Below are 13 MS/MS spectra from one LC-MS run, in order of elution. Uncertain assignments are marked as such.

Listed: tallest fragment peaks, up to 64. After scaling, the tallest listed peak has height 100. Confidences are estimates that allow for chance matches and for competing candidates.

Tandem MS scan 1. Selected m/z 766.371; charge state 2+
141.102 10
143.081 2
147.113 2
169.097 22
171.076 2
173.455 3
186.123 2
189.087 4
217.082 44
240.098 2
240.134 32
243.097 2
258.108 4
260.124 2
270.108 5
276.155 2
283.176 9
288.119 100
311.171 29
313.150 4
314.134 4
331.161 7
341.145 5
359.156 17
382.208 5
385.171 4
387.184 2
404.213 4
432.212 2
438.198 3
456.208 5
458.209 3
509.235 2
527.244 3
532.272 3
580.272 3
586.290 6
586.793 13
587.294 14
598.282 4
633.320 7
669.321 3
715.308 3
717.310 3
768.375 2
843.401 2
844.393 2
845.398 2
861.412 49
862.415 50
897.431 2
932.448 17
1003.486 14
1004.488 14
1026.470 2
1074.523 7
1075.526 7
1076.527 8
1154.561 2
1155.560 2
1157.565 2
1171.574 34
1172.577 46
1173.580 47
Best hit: TDAAPAAAPMTQQEK with an M+2 precursor, very high, 99%
Measured neutral mass: 1530.727 Da (M+2 peak)
Residues the ladder does not order: T1-D2, P9-M10
Interpreted peaks:
* 147.113 = y_1
* 276.155 = y_2
* 404.213 = y_3
* 532.272 = y_4
* 633.320 = y_5
* 861.412 = y_7
* 932.448 = y_8
* 1003.486 = y_9
* 1074.523 = y_10
* 1171.574 = y_11
* 586.290 = y_11++
* 217.082 = b_2
* 288.119 = b_3
* 359.156 = b_4
* 456.208 = b_5
* 527.244 = b_6
* 598.282 = b_7
* 669.321 = b_8
* 387.184 = y_3-NH3
* 843.401 = y_7-H2O
* 844.393 = y_7-NH3
* 270.108 = b_3-H2O
* 341.145 = b_4-H2O
* 438.198 = b_5-H2O
* 509.235 = b_6-H2O
* 580.272 = b_7-H2O
* 189.087 = a_2
* 260.124 = a_3
* 331.161 = a_4
* 141.102 = AP-CO internal
* 143.081 = AA internal
* 169.097 = AP internal
* 240.098 = QE-H2O internal
* 240.134 = AAP internal
* 258.108 = QE internal
* 311.171 = AAPA internal
* 458.209 = PMTQ internal
* 715.308 = PMTQQE internal
* 586.793 = y_11++ 13C
* 587.294 = y_11++ 13C2
* 845.398 = y_7-NH3 13C
* 862.415 = y_7 13C
* 1004.488 = y_9 13C
* 1075.526 = y_10 13C
* 1076.527 = y_10 13C2
* 1172.577 = y_11 13C
* 1173.580 = y_11 13C2

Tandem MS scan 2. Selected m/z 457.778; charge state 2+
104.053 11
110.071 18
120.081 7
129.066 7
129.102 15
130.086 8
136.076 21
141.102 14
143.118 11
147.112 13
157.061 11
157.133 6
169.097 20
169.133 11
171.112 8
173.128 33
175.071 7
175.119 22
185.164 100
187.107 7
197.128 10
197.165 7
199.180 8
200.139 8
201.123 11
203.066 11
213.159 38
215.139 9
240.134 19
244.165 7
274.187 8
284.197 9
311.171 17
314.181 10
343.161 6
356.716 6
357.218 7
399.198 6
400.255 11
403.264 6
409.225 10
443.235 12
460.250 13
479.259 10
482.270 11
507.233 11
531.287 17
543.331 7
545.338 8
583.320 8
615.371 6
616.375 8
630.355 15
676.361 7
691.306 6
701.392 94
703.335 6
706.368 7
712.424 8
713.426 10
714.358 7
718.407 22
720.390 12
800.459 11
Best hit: IVAVEQVR with an M+1 precursor, very high, 99%
Measured neutral mass: 913.541 Da (M+1 peak)
Residues the ladder does not order: E5-Q6
Interpreted peaks:
* 175.119 = y_1
* 274.187 = y_2
* 531.287 = y_4
* 630.355 = y_5
* 701.392 = y_6
* 800.459 = y_7
* 213.159 = b_2
* 284.197 = b_3
* 185.164 = a_2

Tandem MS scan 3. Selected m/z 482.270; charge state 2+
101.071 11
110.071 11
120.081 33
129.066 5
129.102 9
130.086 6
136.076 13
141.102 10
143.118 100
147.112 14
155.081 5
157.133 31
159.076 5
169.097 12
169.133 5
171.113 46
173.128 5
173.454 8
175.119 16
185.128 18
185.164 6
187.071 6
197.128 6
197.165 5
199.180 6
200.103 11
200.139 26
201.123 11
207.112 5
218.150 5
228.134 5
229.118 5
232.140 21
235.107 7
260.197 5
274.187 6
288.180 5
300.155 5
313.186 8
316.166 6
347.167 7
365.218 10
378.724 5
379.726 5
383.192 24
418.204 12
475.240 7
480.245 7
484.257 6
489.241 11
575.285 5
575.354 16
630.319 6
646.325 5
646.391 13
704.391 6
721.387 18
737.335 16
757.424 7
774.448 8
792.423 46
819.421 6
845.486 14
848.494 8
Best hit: AVAGALDFAK with an M+1 precursor, very high, 99%
Measured neutral mass: 962.525 Da (M+1 peak)
Residues the ladder does not order: A1-V2, G4-L6
Interpreted peaks:
* 147.112 = y_1
* 218.150 = y_2
* 365.218 = y_3
* 480.245 = y_4
* 721.387 = y_7
* 792.423 = y_8
* 171.113 = b_2
* 129.102 = y_1-H2O
* 130.086 = y_1-NH3
* 200.139 = y_2-H2O
* 201.123 = y_2-NH3
* 143.118 = a_2
* 200.103 = AGA internal
* 228.134 = VAG internal
* 300.155 = ALD internal
* 313.186 = AGAL internal
* 120.081 = Imm-F

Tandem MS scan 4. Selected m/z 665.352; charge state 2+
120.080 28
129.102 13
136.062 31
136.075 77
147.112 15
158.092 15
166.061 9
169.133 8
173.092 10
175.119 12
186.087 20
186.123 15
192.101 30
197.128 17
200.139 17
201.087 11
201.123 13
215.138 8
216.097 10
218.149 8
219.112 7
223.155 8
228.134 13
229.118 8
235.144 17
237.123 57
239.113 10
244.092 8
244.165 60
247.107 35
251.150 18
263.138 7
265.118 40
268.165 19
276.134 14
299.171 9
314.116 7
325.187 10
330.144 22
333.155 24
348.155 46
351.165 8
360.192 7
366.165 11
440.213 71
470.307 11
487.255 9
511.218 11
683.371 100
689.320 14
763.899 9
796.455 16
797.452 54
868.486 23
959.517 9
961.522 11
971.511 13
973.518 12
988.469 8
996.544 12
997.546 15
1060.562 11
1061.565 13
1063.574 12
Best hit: NAFQAPTEPVVR with an M+1 precursor, very high, 99%
Measured neutral mass: 1328.689 Da (M+1 peak)
Residues the ladder does not order: N1-A2, P6-E8, P9-V11
Interpreted peaks:
* 175.119 = y_1
* 470.307 = y_4
* 797.452 = y_7
* 868.486 = y_8
* 996.544 = y_9
* 186.087 = b_2
* 333.155 = b_3
* 683.371 = y_6-NH3
* 158.092 = a_2
* 120.080 = Imm-F
* 997.546 = y_9 13C

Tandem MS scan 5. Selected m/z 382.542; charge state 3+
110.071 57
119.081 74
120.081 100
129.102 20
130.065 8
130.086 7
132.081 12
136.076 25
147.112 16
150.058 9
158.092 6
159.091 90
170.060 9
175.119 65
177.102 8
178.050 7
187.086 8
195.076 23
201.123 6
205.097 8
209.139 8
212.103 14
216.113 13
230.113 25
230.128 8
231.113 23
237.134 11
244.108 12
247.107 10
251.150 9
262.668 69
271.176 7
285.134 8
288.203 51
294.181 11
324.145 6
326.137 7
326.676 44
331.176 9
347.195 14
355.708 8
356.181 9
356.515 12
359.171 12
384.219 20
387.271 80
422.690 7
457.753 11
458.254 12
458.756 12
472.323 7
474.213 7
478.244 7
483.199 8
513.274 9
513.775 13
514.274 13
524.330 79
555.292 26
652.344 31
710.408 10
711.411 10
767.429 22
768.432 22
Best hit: TQFGWHVIR with an M+2 precursor, very high, 99%
Measured neutral mass: 1144.604 Da (M+2 peak)
Residues the ladder does not order: T1-Q2
Interpreted peaks:
* 175.119 = y_1
* 288.203 = y_2
* 387.271 = y_3
* 524.330 = y_4
* 262.668 = y_4++
* 710.408 = y_5
* 355.708 = y_5++
* 767.429 = y_6
* 384.219 = y_6++
* 457.753 = y_7++
* 230.113 = b_2
* 158.092 = y_1-NH3
* 271.176 = y_2-NH3
* 347.195 = y_5-NH3++
* 513.274 = y_8-NH3++
* 212.103 = b_2-H2O
* 359.171 = b_3-H2O
* 177.102 = FG-CO internal
* 205.097 = FG internal
* 209.139 = HV-CO internal
* 216.113 = GW-CO internal
* 237.134 = HV internal
* 244.108 = GW internal
* 324.145 = WH internal
* 110.071 = Imm-H
* 120.081 = Imm-F
* 159.091 = Imm-W
* 458.254 = y_7++ 13C
* 458.756 = y_7++ 13C2
* 513.775 = y_8-NH3++ 13C
* 514.274 = y_8-NH3++ 13C2
* 711.411 = y_5 13C
* 768.432 = y_6 13C

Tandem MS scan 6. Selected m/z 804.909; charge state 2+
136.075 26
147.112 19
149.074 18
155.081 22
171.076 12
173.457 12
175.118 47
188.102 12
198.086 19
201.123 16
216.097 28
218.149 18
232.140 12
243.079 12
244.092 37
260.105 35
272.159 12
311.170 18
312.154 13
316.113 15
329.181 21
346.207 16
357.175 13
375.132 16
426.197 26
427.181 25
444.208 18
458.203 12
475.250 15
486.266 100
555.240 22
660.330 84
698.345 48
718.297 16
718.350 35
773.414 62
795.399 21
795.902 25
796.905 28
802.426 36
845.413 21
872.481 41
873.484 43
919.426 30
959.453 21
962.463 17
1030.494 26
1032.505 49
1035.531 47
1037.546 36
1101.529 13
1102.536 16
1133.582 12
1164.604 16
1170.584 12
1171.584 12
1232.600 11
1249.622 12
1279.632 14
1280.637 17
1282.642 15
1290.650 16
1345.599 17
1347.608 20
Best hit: QSLDQYVIGQEQAK with an M+2 precursor, very high, 99%
Measured neutral mass: 1607.803 Da (M+2 peak)
Residues the ladder does not order: Q1-S2, Q5-Y6, G9-Q10
Interpreted peaks:
* 147.112 = y_1
* 218.149 = y_2
* 346.207 = y_3
* 475.250 = y_4
* 660.330 = y_6
* 773.414 = y_7
* 872.481 = y_8
* 216.097 = b_2
* 329.181 = b_3
* 444.208 = b_4
* 201.123 = y_2-NH3
* 198.086 = b_2-H2O
* 311.170 = b_3-H2O
* 312.154 = b_3-NH3
* 426.197 = b_4-H2O
* 427.181 = b_4-NH3
* 555.240 = b_5-NH3
* 718.297 = b_6-NH3
* 188.102 = a_2
* 357.175 = LDQ internal
* 136.075 = Imm-Y
* 873.484 = y_8 13C

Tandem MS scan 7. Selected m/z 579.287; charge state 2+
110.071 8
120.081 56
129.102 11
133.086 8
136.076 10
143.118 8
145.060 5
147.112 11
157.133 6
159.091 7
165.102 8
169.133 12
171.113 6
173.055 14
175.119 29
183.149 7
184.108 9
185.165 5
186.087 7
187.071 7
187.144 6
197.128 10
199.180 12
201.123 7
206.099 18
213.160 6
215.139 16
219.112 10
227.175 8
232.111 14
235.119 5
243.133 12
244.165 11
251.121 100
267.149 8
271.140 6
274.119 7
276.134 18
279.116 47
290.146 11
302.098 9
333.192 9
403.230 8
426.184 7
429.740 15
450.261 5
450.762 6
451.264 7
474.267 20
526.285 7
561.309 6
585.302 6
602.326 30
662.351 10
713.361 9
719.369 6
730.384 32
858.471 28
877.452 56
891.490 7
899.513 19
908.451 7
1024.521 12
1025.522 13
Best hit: MFFQQAIDR with an M+2 precursor, very high, 99%
Measured neutral mass: 1156.559 Da (M+2 peak)
Residues the ladder does not order: none
Interpreted peaks:
* 175.119 = y_1
* 290.146 = y_2
* 403.230 = y_3
* 474.267 = y_4
* 602.326 = y_5
* 730.384 = y_6
* 877.452 = y_7
* 1024.521 = y_8
* 279.116 = b_2
* 426.184 = b_3
* 585.302 = y_5-NH3
* 713.361 = y_6-NH3
* 251.121 = a_2
* 276.134 = FQ internal
* 120.081 = Imm-F
* 1025.522 = y_8 13C

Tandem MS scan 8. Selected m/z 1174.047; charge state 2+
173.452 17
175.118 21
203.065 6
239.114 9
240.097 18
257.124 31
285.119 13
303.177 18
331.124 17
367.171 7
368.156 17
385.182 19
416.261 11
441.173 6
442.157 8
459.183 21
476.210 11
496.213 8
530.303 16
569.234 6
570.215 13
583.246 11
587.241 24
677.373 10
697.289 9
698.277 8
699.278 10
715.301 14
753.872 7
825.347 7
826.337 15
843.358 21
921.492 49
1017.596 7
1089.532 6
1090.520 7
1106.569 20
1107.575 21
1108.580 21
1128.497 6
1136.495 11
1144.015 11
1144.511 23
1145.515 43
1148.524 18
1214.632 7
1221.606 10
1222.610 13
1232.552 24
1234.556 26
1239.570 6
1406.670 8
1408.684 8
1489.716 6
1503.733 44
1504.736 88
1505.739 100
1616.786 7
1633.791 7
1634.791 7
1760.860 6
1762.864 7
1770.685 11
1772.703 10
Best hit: SDQQQQQPGQDGQPFFNIQR with an M+1 precursor, very high, 99%
Measured neutral mass: 2346.079 Da (M+1 peak)
Residues the ladder does not order: S1-D2, G9-Q10, G12-Q13, P14-F15
Interpreted peaks:
* 175.118 = y_1
* 303.177 = y_2
* 416.261 = y_3
* 530.303 = y_4
* 677.373 = y_5
* 921.492 = y_7
* 1106.569 = y_9
* 1221.606 = y_10
* 1406.670 = y_12
* 1503.733 = y_13
* 203.065 = b_2
* 331.124 = b_3
* 459.183 = b_4
* 587.241 = b_5
* 715.301 = b_6
* 843.358 = b_7
* 441.173 = b_4-H2O
* 442.157 = b_4-NH3
* 569.234 = b_5-H2O
* 570.215 = b_5-NH3
* 697.289 = b_6-H2O
* 698.277 = b_6-NH3
* 825.347 = b_7-H2O
* 826.337 = b_7-NH3
* 385.182 = QQQ internal
* 583.246 = PGQDGQ internal
* 699.278 = b_6-NH3 13C
* 1107.575 = y_9 13C
* 1108.580 = y_9 13C2
* 1222.610 = y_10 13C
* 1504.736 = y_13 13C
* 1505.739 = y_13 13C2

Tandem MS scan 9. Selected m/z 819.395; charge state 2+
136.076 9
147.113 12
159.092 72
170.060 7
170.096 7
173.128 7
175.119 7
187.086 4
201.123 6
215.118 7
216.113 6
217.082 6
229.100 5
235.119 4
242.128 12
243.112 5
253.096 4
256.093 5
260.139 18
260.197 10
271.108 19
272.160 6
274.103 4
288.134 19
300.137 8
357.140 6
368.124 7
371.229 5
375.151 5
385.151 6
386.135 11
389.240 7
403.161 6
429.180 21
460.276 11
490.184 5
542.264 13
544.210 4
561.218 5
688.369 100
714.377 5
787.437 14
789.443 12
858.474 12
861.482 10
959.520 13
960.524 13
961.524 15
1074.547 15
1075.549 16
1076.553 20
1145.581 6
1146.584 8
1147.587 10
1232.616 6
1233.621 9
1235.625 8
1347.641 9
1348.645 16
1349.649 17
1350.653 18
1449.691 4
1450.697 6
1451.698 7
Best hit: WTDSADTAVPMAELK with an M+3 precursor, very high, 99%
Measured neutral mass: 1636.775 Da (M+3 peak)
Residues the ladder does not order: W1-T2, P10-M11
Interpreted peaks:
* 147.113 = y_1
* 260.197 = y_2
* 389.240 = y_3
* 460.276 = y_4
* 688.369 = y_6
* 787.437 = y_7
* 858.474 = y_8
* 959.520 = y_9
* 1074.547 = y_10
* 1145.581 = y_11
* 1232.616 = y_12
* 1347.641 = y_13
* 288.134 = b_2
* 403.161 = b_3
* 371.229 = y_3-H2O
* 385.151 = b_3-H2O
* 260.139 = a_2
* 217.082 = TD internal
* 229.100 = PM internal
* 256.093 = DSA-H2O internal
* 272.160 = TAV internal
* 274.103 = DSA internal
* 300.137 = PMA internal
* 375.151 = TDSA internal
* 429.180 = PMAE internal
* 542.264 = PMAEL internal
* 159.092 = Imm-W
* 960.524 = y_9 13C
* 961.524 = y_9 13C2
* 1075.549 = y_10 13C
* 1076.553 = y_10 13C2
* 1146.584 = y_11 13C
* 1147.587 = y_11 13C2
* 1233.621 = y_12 13C
* 1348.645 = y_13 13C
* 1349.649 = y_13 13C2
* 1350.653 = y_13 13C3

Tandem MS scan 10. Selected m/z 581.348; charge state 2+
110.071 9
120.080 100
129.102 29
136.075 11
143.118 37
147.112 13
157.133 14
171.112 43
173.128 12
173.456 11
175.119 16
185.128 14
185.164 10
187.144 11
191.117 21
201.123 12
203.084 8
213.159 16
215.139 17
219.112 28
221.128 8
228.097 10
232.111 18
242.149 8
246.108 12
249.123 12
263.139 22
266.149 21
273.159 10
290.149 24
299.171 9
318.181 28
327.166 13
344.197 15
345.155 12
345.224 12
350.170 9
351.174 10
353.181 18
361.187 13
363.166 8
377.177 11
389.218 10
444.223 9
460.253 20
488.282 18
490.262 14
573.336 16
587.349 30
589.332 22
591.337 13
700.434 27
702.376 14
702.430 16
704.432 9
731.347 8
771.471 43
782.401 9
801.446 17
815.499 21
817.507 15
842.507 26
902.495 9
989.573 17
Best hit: VAFAAIVNQVK with an M+2 precursor, very high, 99%
Measured neutral mass: 1160.681 Da (M+2 peak)
Residues the ladder does not order: V1-A2, N8-V10
Interpreted peaks:
* 147.112 = y_1
* 488.282 = y_4
* 587.349 = y_5
* 700.434 = y_6
* 771.471 = y_7
* 842.507 = y_8
* 989.573 = y_9
* 171.112 = b_2
* 318.181 = b_3
* 389.218 = b_4
* 460.253 = b_5
* 573.336 = b_6
* 129.102 = y_1-H2O
* 143.118 = a_2
* 290.149 = AFA internal
* 361.187 = AFAA internal
* 120.080 = Imm-F

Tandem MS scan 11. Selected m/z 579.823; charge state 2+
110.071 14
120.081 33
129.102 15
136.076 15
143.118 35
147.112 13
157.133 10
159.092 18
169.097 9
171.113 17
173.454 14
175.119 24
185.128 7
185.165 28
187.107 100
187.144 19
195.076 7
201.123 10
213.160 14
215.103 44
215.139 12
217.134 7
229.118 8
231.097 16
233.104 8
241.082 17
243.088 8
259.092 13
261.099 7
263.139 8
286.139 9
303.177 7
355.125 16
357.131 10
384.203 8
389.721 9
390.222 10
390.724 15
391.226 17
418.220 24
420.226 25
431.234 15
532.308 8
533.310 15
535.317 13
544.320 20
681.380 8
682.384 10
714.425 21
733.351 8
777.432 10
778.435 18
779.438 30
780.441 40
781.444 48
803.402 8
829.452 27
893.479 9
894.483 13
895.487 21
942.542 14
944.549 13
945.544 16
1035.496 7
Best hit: DVLDGIIQQR with an M+2 precursor, very high, 99%
Measured neutral mass: 1157.631 Da (M+2 peak)
Residues the ladder does not order: D1-V2, G5-I6
Interpreted peaks:
* 175.119 = y_1
* 303.177 = y_2
* 431.234 = y_3
* 544.320 = y_4
* 714.425 = y_6
* 829.452 = y_7
* 942.542 = y_8
* 215.103 = b_2
* 187.107 = a_2
* 286.139 = LDG internal

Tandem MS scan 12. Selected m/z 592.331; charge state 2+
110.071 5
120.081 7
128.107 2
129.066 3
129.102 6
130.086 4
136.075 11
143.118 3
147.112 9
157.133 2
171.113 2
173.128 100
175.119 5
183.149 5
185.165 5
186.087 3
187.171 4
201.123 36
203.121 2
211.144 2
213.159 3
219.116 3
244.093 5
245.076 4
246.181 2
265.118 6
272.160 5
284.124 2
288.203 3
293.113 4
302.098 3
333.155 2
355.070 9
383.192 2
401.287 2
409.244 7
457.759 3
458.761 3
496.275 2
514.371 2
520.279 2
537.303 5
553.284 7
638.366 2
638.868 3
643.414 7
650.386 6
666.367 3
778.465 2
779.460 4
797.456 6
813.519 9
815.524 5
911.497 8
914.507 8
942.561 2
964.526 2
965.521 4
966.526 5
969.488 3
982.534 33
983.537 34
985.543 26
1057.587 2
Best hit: TVANFLQYVK with an M+1 precursor, very high, 99%
Measured neutral mass: 1182.647 Da (M+1 peak)
Residues the ladder does not order: T1-V2
Interpreted peaks:
* 147.112 = y_1
* 246.181 = y_2
* 409.244 = y_3
* 537.303 = y_4
* 650.386 = y_5
* 797.456 = y_6
* 911.497 = y_7
* 982.534 = y_8
* 201.123 = b_2
* 272.160 = b_3
* 129.102 = y_1-H2O
* 130.086 = y_1-NH3
* 520.279 = y_4-NH3
* 173.128 = a_2
* 143.118 = VA-CO internal
* 171.113 = VA internal
* 186.087 = AN internal
* 333.155 = ANF internal
* 120.081 = Imm-F
* 136.075 = Imm-Y
* 983.537 = y_8 13C

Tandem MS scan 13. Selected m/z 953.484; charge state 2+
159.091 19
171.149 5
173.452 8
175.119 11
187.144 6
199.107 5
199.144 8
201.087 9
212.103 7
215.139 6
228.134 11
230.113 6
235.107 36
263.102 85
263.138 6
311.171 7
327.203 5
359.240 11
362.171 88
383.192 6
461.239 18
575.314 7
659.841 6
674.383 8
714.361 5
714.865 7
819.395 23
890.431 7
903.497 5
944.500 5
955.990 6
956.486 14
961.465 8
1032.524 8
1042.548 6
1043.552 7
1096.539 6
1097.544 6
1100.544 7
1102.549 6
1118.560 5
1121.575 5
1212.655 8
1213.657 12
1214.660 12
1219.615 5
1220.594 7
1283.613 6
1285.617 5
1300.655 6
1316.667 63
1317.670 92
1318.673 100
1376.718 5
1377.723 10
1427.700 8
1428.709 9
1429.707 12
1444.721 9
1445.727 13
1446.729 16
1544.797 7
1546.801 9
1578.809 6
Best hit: QTVAEYGLTAEDLGLAPR with an M+2 precursor, very low, 25% or other, moderate, 75%
Measured neutral mass: 1904.953 Da (M+2 peak)
Interpreted peaks:
* 175.119 = y_1
* 1042.548 = y_10
* 1212.655 = y_12
* 230.113 = b_2
* 212.103 = b_2-H2O
* 311.171 = b_3-H2O
* 383.192 = b_4-NH3
* 1043.552 = y_10 13C
* 1213.657 = y_12 13C
* 1214.660 = y_12 13C2

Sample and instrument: Digestion protease: trypsin. MS2 spectra: HCD, acquired on Orbitrap Fusion.